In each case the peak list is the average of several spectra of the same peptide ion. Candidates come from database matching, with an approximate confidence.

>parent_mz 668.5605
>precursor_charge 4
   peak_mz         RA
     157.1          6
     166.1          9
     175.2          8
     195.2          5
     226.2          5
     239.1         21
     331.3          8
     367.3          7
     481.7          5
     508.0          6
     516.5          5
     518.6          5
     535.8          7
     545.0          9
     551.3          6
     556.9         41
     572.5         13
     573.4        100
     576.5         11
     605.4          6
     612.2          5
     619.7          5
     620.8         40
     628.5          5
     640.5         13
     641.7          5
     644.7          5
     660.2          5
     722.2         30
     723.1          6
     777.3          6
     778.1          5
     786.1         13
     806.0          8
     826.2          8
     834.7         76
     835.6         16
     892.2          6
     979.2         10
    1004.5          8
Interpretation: THQSSSSSSDPQYQHLVNNQDRR
Match confidence: confident
Molecular formula: C107H167N39O42; Theoretical neutral mass: 2670.2131 Da; Share of listed intensity explained: 49%
Explained peaks:
y13++: 834.7
y13+++: 556.9
y11++: 722.2
b2: 239.1
y10++: 640.5
y12++: 786.1
y9++: 576.5
y16++: 979.2
y2++: 166.1
y1: 175.2
y2: 331.3
b10: 1004.5
b3: 367.3
y8++: 508.0
y14++: 892.2
b6: 628.5

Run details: Material from Zea mays was analysed. For these spectra the fragmentation method was HCD. Fragment masses are of low resolution, good to about 0.5 m/z.